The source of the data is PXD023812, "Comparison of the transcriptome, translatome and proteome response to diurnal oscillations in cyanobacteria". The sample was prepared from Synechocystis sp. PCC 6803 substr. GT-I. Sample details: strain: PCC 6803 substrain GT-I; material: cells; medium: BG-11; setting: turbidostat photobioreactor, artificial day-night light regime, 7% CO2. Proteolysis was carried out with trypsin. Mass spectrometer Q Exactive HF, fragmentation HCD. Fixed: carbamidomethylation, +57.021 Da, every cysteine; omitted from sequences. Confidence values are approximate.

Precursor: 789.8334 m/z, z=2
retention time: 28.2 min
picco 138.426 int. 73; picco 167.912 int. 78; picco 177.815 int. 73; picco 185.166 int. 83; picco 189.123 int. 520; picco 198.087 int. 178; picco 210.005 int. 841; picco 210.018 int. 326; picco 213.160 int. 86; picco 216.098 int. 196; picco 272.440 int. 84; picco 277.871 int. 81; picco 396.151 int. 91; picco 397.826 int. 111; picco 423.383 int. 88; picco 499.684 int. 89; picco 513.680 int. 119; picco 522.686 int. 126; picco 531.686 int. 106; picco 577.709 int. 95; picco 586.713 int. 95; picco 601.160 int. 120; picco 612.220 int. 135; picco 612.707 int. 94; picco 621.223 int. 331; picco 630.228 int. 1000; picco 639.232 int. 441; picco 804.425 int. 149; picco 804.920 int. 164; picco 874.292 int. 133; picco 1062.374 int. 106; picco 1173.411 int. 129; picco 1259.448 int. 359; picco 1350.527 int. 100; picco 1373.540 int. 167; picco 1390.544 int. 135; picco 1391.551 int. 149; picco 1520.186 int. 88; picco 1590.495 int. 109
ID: EHESEDM(ox)TSQSLVA (90%)
PTMs: oxidation on M7
Elemental formula: C62H99N17O29S
Monoisotopic mass: 1577.6515 Da
Precursor error: +0.5 ppm
Matched intensity: 55%
Protein match: Uncharacterized protein sll0944 (sll0944, P77971)
Neutral mass: 1577.652 Da
Residues whose order the peaks leave open: E1-E3, S4-E5, D6-M7, T8-S9, Q10-S11, V13-A14
Fragment assignments:
* 185.166 = int(LV-CO)
* 189.123 = y2
* 198.087 = int(SQ-H2O)
* 213.160 = int(LV)
* 216.098 = int(SQ)
* 396.151 = b3
* 522.686 = b9-H2O^2
* 531.686 = b9^2
* 586.713 = b10-H2O^2
* 612.220 = b5
* 630.228 = b11-H2O^2
* 639.232 = b11^2
* 874.292 = b7
* 1062.374 = b9
* 1173.411 = b10-NH3
* 1259.448 = b11-H2O
* 1390.544 = b12
* 1391.551 = b12 iso1